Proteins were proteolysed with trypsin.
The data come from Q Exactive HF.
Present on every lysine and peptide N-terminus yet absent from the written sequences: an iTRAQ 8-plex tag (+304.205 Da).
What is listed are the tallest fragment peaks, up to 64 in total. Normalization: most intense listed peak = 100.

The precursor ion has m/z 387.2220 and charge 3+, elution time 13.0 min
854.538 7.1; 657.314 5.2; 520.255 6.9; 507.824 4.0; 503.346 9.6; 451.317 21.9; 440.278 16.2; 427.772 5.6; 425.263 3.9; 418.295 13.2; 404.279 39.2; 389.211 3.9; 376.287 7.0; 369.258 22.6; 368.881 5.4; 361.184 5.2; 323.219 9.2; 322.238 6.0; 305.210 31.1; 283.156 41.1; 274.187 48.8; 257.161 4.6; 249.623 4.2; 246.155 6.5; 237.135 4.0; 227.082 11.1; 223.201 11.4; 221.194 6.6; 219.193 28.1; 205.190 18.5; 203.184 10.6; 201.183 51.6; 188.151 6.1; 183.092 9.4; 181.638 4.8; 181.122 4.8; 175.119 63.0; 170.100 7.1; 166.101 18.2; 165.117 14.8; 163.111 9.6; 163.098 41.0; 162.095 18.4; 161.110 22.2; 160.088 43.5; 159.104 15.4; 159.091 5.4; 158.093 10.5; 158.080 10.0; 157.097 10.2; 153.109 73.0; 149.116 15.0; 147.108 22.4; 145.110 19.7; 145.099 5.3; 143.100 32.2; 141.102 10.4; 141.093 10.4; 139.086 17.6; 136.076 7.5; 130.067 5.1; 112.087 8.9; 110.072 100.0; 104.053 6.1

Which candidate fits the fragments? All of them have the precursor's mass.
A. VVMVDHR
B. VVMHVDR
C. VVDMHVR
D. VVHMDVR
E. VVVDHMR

Answer D: VVHMDVR. How many b and y ions match? 4 for A, 5 for B, 5 for C, 7 for D and 4 for E.

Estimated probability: 99%
Matched peaks: imm. H (110.072); y1 (175.119); y2 (274.187); b1 (404.279); intact tag (305.210); y1-NH3 (158.093); b2 (503.346); imm. R-NH3 (112.087); a1 (376.287); y4 (520.255); imm. M (104.053); y5 (657.314); y2-NH3 (257.161); y3 (389.211)